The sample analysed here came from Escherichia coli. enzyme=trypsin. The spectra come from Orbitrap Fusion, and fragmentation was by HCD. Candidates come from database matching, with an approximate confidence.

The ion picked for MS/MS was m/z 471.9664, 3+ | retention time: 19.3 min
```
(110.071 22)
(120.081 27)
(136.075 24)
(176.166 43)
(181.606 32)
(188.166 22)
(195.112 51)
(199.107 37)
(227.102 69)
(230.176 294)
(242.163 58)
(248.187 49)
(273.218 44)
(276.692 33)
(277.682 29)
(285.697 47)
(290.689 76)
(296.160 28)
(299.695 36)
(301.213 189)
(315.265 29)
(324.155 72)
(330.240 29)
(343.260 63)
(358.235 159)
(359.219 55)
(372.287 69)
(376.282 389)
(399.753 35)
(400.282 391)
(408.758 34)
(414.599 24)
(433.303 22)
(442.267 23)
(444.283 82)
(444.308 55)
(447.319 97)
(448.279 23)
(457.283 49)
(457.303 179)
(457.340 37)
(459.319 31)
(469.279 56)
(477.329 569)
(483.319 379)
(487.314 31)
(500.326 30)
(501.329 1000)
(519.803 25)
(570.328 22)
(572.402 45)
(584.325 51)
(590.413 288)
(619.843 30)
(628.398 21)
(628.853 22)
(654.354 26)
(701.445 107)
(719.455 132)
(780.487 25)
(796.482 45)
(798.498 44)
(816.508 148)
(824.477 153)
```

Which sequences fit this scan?
1. [TMT6plex]-AVTPPELTK[TMT6plex], probability 0.99

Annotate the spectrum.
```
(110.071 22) ?
(120.081 27) ?
(136.075 24) ?
(176.166 43) ?
(181.606 32) ?
(188.166 22) ?
(195.112 51) ?
(199.107 37) ?
(227.102 69) ?
(230.176 294) ?
(242.163 58) ?
(248.187 49) ?
(273.218 44) a1
(276.692 33) ?
(277.682 29) ?
(285.697 47) ?
(290.689 76) ?
(296.160 28) ?
(299.695 36) ?
(301.213 189) b1
(315.265 29) ?
(324.155 72) ?
(330.240 29) ?
(343.260 63) ?
(358.235 159) ?
(359.219 55) ?
(372.287 69) a2
(376.282 389) y1
(399.753 35) y5-H2O(2+)
(400.282 391) b2
(408.758 34) y5(2+)
(414.599 24) ?
(433.303 22) ?
(442.267 23) ?
(444.283 82) ?
(444.308 55) ?
(447.319 97) ?
(448.279 23) y6-H2O(2+)
(457.283 49) y6(2+)
(457.303 179) ?
(457.340 37) ?
(459.319 31) y2-H2O
(469.279 56) ?
(477.329 569) y2
(483.319 379) b3-H2O
(487.314 31) ?
(500.326 30) ?
(501.329 1000) b3
(519.803 25) ?
(570.328 22) ?
(572.402 45) y3-H2O
(584.325 51) ?
(590.413 288) y3
(619.843 30) ?
(628.398 21) ?
(628.853 22) ?
(654.354 26) ?
(701.445 107) y4-H2O
(719.455 132) y4
(780.487 25) ?
(796.482 45) a6
(798.498 44) y5-H2O
(816.508 148) y5
(824.477 153) b6
```

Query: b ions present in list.
b1, b2, b3 and b6.